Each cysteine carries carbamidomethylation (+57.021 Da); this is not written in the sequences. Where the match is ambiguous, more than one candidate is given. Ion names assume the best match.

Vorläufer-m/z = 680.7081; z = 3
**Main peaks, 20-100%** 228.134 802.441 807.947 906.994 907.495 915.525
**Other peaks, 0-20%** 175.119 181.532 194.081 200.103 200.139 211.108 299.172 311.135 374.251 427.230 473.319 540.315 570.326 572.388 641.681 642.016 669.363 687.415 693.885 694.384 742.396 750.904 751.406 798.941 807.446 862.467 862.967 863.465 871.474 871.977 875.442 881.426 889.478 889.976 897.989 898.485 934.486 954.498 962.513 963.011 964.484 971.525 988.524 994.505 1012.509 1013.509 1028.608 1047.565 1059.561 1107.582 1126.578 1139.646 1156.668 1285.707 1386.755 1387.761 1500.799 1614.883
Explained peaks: 175.119 y1 | 200.103 int. QA | 200.139 a2 | 211.108 b2-NH3 | 228.134 b2 | 299.172 b3 | 374.251 y3 | 427.230 b4 | 473.319 y4 | 540.315 b5 | 570.326 y10-NH3++ | 572.388 y5 | 687.415 y6 | 693.885 y12++ | 694.384 y12++ 13C | 742.396 y13-NH3++ | 750.904 y13++ | 751.406 y13++ 13C | 802.441 y7 | 807.446 y14++ | 807.947 y14++ 13C | 862.467 y15-H2O++ | 862.967 y15-NH3++ | 863.465 y15-NH3++ 13C | 871.474 y15++ | 897.989 y16-H2O++ | 906.994 y16++ | 915.525 y8 | 962.513 y17-NH3++ | 963.011 y17-NH3++ 13C | 1012.509 b9 | 1028.608 y9 | 1107.582 b10-H2O | 1139.646 y10-NH3 | 1156.668 y10 | 1285.707 y11 | 1386.755 y12 | 1387.761 y12 13C | 1500.799 y13
Proposed peptides:
#1 VQAQLNTEQLLDDVVAKR	very high
PTMs: none
Chemical formula: C87H150N26O30
Intensity explained: 65%
Order taken from the database: V1-Q2, A16-K17

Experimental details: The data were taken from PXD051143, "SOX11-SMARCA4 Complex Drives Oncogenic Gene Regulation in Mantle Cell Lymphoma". The sample originates from Homo sapiens. Experimental condition: strain: JVM2; material: nuclear protein extract; genotype: BioID2-SOX11 fusion; treatment: doxycycline 0.1 ug/mL and biotin 50 uM; time: 24 h; extract: streptavidin pull-down of biotinylated proteins. Proteins were cut into peptides with trypsin. Instrument: Orbitrap Fusion Lumos; fragmentation: HCD.